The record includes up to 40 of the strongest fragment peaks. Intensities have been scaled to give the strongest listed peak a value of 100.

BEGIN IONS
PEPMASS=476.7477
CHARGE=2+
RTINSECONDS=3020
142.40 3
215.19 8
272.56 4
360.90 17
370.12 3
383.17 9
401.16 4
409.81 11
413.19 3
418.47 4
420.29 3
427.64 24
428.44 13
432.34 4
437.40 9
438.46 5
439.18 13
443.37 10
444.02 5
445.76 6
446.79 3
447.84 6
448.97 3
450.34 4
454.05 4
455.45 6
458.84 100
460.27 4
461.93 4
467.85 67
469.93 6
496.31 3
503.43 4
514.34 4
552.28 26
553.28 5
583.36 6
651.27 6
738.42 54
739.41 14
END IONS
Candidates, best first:
1. LTSVLS[Phospho]PR | very high
Backbone bonds with an ion: 5 of 7
Protein: Rho guanine nucleotide exchange factor 17 (Arhgef17, Q80U35)
Protein positions: 901-908
Taxon: Mus musculus
Order not fixed by the main ion series: S6-R8
Annotation: 467.85: precursor-H2O²⁺, 738.42: y6, 552.28: y4, 427.64: precursor-H3PO4²⁺, 360.90: y6-H2O²⁺, 739.41: y6 isotope, 439.18: y3, 383.17: b4-H2O, 215.19: b2, 651.27: y5, 583.36: b6-H3PO4, 514.34: b5, 401.16: b4, 420.29: y7²⁺, 496.31: b5-H2O

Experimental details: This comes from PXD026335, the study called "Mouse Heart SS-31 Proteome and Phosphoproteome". Sample organism: Mus musculus. Experimental condition: material: heart; extract: phosphopeptide enrichment (Fe-IMAC); method: LTQ Orbitrap Velos, CID ion trap MS/MS. Proteins were proteolysed with trypsin. Fragment ions were generated by CID. Fragment m/z values are accurate only to about 0.5.